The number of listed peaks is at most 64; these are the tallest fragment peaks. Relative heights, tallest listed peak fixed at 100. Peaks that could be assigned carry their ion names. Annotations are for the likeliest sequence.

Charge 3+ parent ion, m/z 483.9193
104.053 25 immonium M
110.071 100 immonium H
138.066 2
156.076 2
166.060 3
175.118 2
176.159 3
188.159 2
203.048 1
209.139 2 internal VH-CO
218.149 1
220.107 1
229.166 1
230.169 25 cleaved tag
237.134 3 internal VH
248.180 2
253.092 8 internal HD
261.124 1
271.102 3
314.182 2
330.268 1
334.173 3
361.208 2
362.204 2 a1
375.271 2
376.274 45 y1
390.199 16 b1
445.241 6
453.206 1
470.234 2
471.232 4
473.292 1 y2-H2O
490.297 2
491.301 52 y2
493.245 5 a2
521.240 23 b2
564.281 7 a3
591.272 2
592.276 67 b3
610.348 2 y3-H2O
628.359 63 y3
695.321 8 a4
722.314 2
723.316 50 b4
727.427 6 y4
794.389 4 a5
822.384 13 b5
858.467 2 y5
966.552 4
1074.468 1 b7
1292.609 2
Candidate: (tmt)-C(cam)MAMVHDK(tmt)
Conf.: 0.99
Calculated monoisotopic mass: 1448.7344 Da | Intensity explained: 90% | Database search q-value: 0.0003 | Protein match: C-Jun-amino-terminal kinase-interacting protein 4 (NEMVEDRAFT_v1g87399, A7RNC5) | Protein positions: 863-870 | Organism: Nematostella vectensis | Measured neutral mass: 1448.736 Da | Order not fixed by the main ion series: none

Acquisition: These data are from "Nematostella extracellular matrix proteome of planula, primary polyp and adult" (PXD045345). The analysed material came from Nematostella vectensis. The sample: material: decellularized mesoglea (extracellular matrix). Peptides were produced with trypsin as the protease. For these measurements the instrument was Q Exactive.